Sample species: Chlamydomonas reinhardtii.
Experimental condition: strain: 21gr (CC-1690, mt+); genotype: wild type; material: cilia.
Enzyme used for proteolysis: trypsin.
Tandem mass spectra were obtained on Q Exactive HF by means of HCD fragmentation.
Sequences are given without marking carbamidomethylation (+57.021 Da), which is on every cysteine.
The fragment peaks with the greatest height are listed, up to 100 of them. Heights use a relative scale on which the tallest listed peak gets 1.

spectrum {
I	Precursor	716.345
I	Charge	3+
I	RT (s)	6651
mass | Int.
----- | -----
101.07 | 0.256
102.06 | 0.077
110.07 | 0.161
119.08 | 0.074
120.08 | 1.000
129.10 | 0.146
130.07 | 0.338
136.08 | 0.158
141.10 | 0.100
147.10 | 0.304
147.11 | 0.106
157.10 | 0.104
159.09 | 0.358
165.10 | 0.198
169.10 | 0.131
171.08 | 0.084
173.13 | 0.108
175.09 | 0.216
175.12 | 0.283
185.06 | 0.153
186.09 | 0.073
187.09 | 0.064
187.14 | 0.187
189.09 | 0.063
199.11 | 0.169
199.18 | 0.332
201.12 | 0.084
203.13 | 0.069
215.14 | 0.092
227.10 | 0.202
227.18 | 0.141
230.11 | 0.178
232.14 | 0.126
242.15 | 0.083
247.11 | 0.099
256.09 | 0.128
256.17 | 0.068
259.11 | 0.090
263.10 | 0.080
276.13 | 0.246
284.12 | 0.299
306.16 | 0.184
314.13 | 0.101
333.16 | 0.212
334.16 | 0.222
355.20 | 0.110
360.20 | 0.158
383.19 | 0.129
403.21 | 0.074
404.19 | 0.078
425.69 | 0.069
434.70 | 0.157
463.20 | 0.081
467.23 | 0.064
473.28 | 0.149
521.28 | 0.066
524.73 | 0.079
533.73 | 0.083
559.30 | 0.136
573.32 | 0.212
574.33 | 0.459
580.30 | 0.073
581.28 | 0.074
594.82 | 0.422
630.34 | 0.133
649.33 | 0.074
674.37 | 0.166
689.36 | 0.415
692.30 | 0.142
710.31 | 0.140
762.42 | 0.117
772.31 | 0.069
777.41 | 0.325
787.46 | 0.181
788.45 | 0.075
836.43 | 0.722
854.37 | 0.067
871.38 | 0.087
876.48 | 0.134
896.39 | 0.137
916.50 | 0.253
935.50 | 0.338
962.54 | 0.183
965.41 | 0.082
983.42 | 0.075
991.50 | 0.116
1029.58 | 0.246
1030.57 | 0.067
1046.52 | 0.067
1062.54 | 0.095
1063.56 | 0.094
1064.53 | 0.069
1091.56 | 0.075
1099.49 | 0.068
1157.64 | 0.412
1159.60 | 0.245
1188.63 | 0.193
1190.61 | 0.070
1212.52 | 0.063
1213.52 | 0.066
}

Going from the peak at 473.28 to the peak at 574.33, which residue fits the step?
The gap is 101.05, which matches threonine (T), residue mass 101.05.

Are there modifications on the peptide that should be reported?
No, nothing to report.

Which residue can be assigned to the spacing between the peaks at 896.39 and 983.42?
The gap comes to 87.03. The residue that fits is serine (S), residue mass 87.03.

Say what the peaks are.
175.12: y1+
232.14: y2+
360.20: y3+
473.28: y4+
574.33: y5+
689.36: y6+
836.43: y7+
935.50: y8+
1063.56: y9+
467.23: b4+
710.31: b6+
896.39: b7+
983.42: b8+
1212.52: b10+
1046.52: y9-NH3+
692.30: b6-H2O+
965.41: b8-H2O+
533.73: b9-H2O++
102.06: a1+
189.09: a2+
101.07: immonium Q
110.07: immonium H
120.08: immonium F
159.09: immonium W
1213.52: b10+ 13C

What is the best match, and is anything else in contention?
ESLHNEWSTQVFDTIQGR, 0.99

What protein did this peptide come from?
Flagellar associated protein (CHLRE_03g145387v5, A0A2K3DV98), residues 139 to 156.

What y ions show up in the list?
y1, y2, y3, y4, y5, y6, y7, y8 and y9.

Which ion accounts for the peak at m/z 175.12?
For m/z 175.12, the assignment is y1+: the last residue (R), charge 1+.

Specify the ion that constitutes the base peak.
m/z 120.08 is labelled immonium F, which refers to the immonium ion of phenylalanine.